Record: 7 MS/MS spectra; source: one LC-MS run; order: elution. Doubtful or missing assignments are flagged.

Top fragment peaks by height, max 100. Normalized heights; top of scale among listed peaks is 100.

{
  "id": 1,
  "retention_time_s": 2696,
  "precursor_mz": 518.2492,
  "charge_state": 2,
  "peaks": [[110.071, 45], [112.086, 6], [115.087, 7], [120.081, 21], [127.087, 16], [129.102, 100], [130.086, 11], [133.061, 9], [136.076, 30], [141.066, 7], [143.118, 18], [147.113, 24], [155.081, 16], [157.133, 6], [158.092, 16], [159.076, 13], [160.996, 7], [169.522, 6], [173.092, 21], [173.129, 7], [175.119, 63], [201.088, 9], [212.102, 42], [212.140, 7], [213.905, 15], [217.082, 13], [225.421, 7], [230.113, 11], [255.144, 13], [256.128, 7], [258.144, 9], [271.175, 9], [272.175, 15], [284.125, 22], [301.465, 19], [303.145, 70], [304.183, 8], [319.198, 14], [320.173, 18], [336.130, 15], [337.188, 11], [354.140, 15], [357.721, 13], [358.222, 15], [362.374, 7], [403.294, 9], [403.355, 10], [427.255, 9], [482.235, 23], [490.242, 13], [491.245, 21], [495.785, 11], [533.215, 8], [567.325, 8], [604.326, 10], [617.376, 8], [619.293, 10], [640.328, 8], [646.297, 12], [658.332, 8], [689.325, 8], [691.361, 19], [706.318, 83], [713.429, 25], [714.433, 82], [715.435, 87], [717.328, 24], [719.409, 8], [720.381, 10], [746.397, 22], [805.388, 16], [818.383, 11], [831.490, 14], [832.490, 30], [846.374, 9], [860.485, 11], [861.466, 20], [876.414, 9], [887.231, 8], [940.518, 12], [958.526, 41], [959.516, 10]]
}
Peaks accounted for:
ion	m/z
y6	706.32
y1	175.12
b3-H2O	212.10
y9^2+	482.24
y1-NH3	158.09
y7	805.39
y2	272.18
y2-NH3	255.14
y4	490.24
b2	159.08
b3	230.11
y5	619.29
y8	876.41
internal-SAV	258.14
b2-H2O	141.07
R-NH3 immonium	112.09
Proposed peptides:
#1 ASAVSEMSPR at M+1, probability 99%
Bond coverage: 8 of 9 | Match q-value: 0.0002 | Protein's organism: Sus scrofa

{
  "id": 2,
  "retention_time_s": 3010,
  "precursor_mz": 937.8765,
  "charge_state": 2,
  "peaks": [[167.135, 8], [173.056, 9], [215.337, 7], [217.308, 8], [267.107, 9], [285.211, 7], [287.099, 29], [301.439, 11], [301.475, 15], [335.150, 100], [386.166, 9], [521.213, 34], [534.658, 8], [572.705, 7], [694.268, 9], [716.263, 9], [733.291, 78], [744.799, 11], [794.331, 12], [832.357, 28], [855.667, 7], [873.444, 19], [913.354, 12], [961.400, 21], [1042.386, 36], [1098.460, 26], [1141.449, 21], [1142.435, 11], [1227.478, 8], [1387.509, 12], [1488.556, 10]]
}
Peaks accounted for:
ion	m/z
y2	335.15
y6	733.29
b9	1042.39
y4	521.21
b3	287.10
y7	832.36
y9	1098.46
y8	961.40
b10	1141.45
b8	913.35
y13^2+	794.33
y12^2+	744.80
y12	1488.56
y11^2+	694.27
b4	386.17
internal-EH	267.11
b2	173.06
y6-NH3	716.26
Proposed peptides:
#1 DGNVTC(cam)EHEVPDADC(cam)R at M+1, probability 99%
Bond coverage: 10 of 15 | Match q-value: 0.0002

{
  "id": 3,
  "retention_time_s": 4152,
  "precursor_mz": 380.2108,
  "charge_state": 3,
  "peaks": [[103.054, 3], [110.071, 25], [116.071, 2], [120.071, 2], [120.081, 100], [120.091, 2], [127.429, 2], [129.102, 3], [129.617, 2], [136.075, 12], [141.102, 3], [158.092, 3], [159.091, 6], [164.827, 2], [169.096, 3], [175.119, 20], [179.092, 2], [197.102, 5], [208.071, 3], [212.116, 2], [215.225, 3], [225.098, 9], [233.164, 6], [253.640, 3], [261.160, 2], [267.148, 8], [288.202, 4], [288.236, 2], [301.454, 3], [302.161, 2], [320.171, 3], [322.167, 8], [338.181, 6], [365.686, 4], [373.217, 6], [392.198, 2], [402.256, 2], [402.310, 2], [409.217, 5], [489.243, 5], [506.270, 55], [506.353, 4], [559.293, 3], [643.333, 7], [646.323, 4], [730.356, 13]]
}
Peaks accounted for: no assignments
Proposed peptides: no confident match

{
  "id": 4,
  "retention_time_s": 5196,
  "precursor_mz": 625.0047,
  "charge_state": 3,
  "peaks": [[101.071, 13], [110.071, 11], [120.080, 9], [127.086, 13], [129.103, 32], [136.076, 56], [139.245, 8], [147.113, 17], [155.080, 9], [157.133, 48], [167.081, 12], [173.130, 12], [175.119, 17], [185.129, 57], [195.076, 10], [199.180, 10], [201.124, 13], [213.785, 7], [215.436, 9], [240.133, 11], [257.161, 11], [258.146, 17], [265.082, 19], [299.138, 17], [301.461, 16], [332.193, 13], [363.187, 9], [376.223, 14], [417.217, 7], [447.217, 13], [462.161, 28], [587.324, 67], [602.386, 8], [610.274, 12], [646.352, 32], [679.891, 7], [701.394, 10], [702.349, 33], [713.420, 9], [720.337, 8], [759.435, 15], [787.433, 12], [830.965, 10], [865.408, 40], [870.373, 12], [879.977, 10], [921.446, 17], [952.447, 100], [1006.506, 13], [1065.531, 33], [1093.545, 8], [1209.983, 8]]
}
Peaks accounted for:
ion	m/z
y1-H2O	129.10
b3	299.14
y2-NH3	258.15
y1	147.11
y3	376.22
Q immonium	101.07
y13^2+	787.43
y2-H2O	257.16
b2-NH3	195.08
y14^2+	830.97
y6-NH3	713.42
F immonium	120.08
y5	602.39
y11^2+	679.89
Proposed peptides:
#1 NPSTNFREPVQLLTQK at M+1, probability 90%
Bond coverage: 6 of 15 | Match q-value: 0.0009

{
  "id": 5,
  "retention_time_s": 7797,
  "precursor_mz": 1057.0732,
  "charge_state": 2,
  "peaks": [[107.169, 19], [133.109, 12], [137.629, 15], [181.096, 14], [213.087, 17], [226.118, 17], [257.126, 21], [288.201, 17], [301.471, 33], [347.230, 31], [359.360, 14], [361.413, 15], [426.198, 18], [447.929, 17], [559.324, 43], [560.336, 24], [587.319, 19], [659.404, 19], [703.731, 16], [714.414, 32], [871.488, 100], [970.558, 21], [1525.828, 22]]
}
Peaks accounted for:
ion	m/z
y8	871.49
a6	559.32
y3	347.23
y5	560.34
y15	1525.83
y9	970.56
b6	587.32
y6	659.40
internal-PDVN	426.20
internal-PQ	226.12
internal-PD	213.09
Proposed peptides:
#1 APTFGISGPQVSVPDVNVSLK at M+1, probability 90%
Bond coverage: 6 of 20 | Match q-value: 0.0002

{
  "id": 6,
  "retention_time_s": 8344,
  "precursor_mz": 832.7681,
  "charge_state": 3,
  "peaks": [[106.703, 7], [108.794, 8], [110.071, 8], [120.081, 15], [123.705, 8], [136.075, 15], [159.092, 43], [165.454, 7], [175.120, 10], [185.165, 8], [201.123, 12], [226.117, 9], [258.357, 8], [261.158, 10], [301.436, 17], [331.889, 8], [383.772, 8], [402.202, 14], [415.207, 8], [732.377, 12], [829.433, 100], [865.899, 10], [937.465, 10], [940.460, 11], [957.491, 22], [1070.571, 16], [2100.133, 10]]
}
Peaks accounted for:
ion	m/z
y9	829.43
y10	957.49
y11	1070.57
b2	201.12
y8	732.38
y10-NH3	940.46
y1	175.12
internal-QP	226.12
Proposed peptides:
#1 LSPAQLGDIC(cam)VGNVLQPGAGAVMAR at M+2, probability 85%
#2 something else, probability 15%
Bond coverage: 6 of 24 | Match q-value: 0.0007

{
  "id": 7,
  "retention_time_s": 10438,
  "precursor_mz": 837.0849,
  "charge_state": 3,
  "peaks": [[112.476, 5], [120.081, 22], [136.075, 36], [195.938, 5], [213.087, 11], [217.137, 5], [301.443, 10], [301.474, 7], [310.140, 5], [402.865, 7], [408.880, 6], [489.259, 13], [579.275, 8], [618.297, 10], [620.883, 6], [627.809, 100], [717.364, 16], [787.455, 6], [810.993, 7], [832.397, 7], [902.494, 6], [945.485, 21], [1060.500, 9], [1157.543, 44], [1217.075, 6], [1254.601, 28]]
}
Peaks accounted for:
ion	m/z
y10^2+	627.81
y9	1157.54
Y immonium	136.08
y10	1254.60
F immonium	120.08
y7	945.49
y5	717.36
y3	489.26
internal-PD	213.09
y4	618.30
y8	1060.50
y9^2+	579.28
y6	832.40
internal-PPD	310.14
Proposed peptides:
#1 LSVTC(cam)LITGFYPPDIDVEWQR, probability 45%
#2 VTLTC(cam)LVTGFYPPDIDVEWQR, probability 45%
The evidence is split between these peptides.

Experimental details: Species: Sus scrofa domesticus. Proteolysis was carried out with trypsin. Data were collected with HCD fragmentation on Q Exactive HF.